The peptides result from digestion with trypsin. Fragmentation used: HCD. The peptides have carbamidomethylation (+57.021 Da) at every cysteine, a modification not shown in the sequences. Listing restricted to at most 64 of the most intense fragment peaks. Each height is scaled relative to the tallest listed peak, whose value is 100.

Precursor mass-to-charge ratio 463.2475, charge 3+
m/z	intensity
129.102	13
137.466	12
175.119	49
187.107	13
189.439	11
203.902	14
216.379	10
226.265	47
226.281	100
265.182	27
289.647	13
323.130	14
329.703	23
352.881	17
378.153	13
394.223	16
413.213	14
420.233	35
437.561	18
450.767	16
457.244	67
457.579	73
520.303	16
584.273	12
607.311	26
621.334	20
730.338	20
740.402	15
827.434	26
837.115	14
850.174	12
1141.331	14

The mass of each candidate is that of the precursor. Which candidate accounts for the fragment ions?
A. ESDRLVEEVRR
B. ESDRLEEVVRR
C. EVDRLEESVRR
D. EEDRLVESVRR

Answer: B
How many b and y ions does each candidate match? 4 for A, 7 for B, 2 for C and 2 for D.

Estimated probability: 99%
Assigned peaks: y1 = 175.119 | y4 2+ = 265.182 | y5 2+ = 329.703 | y6 2+ = 394.223 | y7 2+ = 450.767 | y8 3+ = 352.881 | y10 3+ = 420.233 | b6 = 730.338 | b10 2+ = 607.311 | y8-NH3 2+ = 520.303 | y10-NH3 2+ = 621.334 | b5-NH3 = 584.273 | prec-H2O 3+ = 457.244 | prec-H2O 3+ 13C = 457.579